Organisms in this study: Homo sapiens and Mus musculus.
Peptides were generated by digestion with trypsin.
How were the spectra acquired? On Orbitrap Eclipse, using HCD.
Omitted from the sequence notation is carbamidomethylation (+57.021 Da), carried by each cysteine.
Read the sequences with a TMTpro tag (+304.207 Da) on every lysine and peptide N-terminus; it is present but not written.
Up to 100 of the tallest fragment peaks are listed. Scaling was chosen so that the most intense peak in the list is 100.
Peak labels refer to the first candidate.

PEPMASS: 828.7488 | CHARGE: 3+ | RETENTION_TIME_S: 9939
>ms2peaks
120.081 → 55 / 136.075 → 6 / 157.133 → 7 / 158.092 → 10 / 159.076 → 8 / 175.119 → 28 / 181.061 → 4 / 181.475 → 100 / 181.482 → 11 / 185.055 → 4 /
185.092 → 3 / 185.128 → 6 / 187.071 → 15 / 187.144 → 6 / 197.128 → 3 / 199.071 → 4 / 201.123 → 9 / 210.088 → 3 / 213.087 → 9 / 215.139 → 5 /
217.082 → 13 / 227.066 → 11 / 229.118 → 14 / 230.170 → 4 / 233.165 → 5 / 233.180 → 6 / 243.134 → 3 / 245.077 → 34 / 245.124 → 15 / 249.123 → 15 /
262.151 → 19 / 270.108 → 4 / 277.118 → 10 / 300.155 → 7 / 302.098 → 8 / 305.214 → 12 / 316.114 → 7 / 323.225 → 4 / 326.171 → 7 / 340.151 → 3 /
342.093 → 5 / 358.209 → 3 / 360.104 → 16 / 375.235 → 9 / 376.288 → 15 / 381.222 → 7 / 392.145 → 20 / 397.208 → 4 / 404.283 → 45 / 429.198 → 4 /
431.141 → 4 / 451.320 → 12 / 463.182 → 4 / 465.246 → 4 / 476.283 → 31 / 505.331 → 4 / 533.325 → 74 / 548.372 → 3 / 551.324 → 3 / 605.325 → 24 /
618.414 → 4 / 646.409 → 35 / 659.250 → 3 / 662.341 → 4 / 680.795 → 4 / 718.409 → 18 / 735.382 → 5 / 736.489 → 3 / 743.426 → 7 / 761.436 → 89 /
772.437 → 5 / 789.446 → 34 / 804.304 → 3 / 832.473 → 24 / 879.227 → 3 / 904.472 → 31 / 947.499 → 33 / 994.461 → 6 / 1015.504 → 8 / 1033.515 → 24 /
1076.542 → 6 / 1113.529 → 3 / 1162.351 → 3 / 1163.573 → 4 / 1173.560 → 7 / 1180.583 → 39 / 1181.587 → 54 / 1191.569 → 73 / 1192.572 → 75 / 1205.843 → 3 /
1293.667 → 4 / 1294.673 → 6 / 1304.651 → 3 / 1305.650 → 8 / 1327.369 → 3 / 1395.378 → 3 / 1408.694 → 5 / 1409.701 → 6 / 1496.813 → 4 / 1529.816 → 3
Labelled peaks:
  761.436 b4+
  1192.572 b8+ M+1
  533.325 b2+
  1191.569 b8+
  120.081 imm(F)
  1181.587 y10+ M+1
  404.283 b1+
  1180.583 y10+
  646.409 b3+
  245.077 int. DE
  789.446 y7+
  947.499 b6+
  904.472 y8+
  476.283 y4+
  175.119 y1+
  832.473 b5+
  1033.515 y9+
  605.325 y5+
  392.145 int. FED
  262.151 y2+
  718.409 y6+
  360.104 int. DED
  376.288 a1+
  249.123 int. FE-CO
  245.124 y2-NH3+
  187.071 int. DA
  229.118 int. LD
  217.082 int. DE-CO
  305.214 tag ion
  227.066 int. DE-H2O
  277.118 int. FE
  158.092 y1-NH3+
  201.123 int. IS
  375.235 y3+
  1015.504 y9-H2O+
  159.076 int. DA-CO
  302.098 int. DAD
  316.114 int. ADE
  157.133 int. AL-CO
  300.155 int. LDA
  743.426 b4-H2O+
  1173.560 b8-H2O+
  1409.701 y12+ M+1
  1076.542 b7+
  185.128 int. AL
  187.144 int. TI-CO
  1294.673 y11+ M+1
  215.139 int. TI
  342.093 int. DED-H2O
  1408.694 y12+
  429.198 int. ELDA
  505.331 a2+
  1163.573 a8+
  1293.667 y11+
  431.141 int. DADE
  463.182 int. FEDA
  618.414 a3+
  243.134 int. EL
  1304.651 b9+
  197.128 int. TI-H2O
  358.209 y3-NH3+
Suggested sequence: VELDADEDIFEDALETISR
ID confidence: confident
Mods: only the fixed ones
Monoisotopic mass: 2483.2240 Da
Intensity explained: 81%
Bonds covered: 18 of 18
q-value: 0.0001
Protein match: Tetratricopeptide repeat protein 39B (Ttc39b, Q8BYY4)
Protein positions: 8-26
Species: Mus musculus
Stretches of unproven order: none